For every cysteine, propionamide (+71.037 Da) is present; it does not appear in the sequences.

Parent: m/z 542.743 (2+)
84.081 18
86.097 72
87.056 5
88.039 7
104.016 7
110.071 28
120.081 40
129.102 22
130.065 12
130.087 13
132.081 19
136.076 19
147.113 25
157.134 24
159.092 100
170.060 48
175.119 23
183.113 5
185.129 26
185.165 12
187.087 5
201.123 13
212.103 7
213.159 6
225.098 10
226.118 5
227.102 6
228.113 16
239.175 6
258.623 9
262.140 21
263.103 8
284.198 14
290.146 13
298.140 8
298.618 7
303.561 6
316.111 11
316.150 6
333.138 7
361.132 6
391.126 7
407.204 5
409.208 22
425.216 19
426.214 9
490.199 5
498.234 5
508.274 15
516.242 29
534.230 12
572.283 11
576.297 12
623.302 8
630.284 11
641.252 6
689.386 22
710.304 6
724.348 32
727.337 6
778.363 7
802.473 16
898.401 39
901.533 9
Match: WCTDVFDK [secure, 99%]
Bonds covered: 7 of 7
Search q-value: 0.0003
From protein: Heat shock 70 kDa protein 12A (HSPA12A, A0AAA9RXG1)
Residues: 580-587
Taxon: Bos taurus
Residues the ladder does not order: none
Peak assignments:
mz,ion
159.09,Imm-W
120.08,Imm-F
898.40,y(7)
724.35,y(6)
147.11,y(1)
129.10,y(1)-H2O
409.21,y(3)
262.14,y(2)
84.08,Imm-K-NH3
508.27,y(4)
130.09,y(1)-NH3
534.23,p-NH3++
298.14,TDV-H2O internal
623.30,y(5)
333.14,a(2)
88.04,Imm-D
391.13,CTD internal
316.15,TDV internal
361.13,b(2)
490.20,CTDV internal
Further peaks fit a co-eluting peptide: ALVLISNVEK, charge 2, m/z 543.33; its peaks: b(2) 185.13, b(3) 284.20, y(5) 576.30, y(6) 689.39, y(8) 901.53

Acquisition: The sample originates from Bos taurus. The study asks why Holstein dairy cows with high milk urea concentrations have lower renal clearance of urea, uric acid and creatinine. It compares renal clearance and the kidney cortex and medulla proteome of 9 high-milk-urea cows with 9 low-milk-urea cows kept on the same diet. The sample: strain: German Holstein; material: kidney cortex and medulla; medium: total mixed ration, 15% crude protein. Cleavage enzyme: trypsin. The spectra were recorded on Q Exactive HF.